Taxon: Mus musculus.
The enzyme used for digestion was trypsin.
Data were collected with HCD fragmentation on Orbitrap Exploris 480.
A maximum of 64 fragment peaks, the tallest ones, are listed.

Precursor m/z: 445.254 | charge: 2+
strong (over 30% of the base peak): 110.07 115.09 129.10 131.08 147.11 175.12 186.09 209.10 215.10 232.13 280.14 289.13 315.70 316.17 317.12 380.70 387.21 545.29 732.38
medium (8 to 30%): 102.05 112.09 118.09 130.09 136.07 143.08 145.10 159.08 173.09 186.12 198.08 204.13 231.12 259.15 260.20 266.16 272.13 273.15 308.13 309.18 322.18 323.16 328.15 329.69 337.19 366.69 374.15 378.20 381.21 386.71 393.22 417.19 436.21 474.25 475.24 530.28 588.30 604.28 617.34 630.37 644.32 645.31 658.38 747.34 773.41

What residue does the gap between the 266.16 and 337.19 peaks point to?
The gap amounts to 71.03; the matching residue is alanine (A) at residue mass 71.04.

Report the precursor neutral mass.
The calculation (m/z − 1.00728) × 2 returns 888.493 Da.

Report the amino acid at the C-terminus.
Residue: valine (V).

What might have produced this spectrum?
KHAHAINV
Reliability: almost certain

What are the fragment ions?
110.07	Imm-H
118.09	y1
215.10	y2-NH3
232.13	y2
266.16	b2
273.15	b5^2
280.14	int AHA
322.18	int HAI
329.69	b6^2
337.19	b3
378.20	b7-NH3^2
381.21	y7^2
386.71	b7^2
474.25	b4
545.29	b5
658.38	b6

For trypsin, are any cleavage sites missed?
It contains 1, located after K1.